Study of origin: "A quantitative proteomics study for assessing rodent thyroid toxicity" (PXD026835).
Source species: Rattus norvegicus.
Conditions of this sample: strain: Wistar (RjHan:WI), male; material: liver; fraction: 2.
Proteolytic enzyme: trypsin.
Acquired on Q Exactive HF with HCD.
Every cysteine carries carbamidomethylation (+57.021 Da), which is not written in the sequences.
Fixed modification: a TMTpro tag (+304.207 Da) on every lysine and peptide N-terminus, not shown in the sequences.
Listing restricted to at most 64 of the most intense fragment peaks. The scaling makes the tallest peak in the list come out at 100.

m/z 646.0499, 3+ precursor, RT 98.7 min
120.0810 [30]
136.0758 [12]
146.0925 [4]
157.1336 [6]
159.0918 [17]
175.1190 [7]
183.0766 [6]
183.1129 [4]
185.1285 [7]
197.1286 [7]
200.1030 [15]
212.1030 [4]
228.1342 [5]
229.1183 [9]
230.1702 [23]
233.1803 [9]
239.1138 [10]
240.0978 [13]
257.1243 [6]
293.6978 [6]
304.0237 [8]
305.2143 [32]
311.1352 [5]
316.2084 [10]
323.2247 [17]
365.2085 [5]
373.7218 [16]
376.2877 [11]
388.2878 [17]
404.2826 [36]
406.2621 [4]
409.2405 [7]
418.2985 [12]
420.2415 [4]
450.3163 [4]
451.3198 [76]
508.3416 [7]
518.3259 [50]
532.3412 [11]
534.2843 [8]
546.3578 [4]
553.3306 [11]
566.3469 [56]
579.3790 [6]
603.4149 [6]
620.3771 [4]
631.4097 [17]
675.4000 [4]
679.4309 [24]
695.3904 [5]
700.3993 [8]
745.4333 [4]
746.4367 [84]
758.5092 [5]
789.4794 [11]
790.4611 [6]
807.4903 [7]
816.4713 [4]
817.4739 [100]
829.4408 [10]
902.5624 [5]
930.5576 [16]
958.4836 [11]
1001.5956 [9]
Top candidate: VNLDALAQQLDK, almost certain, 99%
PTMs: only the fixed ones; Theoretical neutral mass: 1935.1286 Da; Matched intensity: 62%; Bonds covered: 11 of 11; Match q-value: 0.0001; Order not fixed by the main ion series: none
Ions assigned: 451.3198 -> y1; 566.3469 -> y2; 679.4309 -> y3; 807.4903 -> y4; 404.2826 -> b1; 518.3259 -> b2; 631.4097 -> b3; 746.4367 -> b4; 817.4739 -> b5; 930.5576 -> b6; 1001.5956 -> b7; 789.4794 -> y4-H2O; 790.4611 -> y4-NH3; 376.2877 -> a1; 603.4149 -> a3; 902.5624 -> a6; 157.1336 -> internal AL-CO; 185.1285 -> internal AL; 200.1030 -> internal AQ; 228.1342 -> internal NL; 229.1183 -> internal LD; 257.1243 -> internal QQ; 305.2143 -> intact tag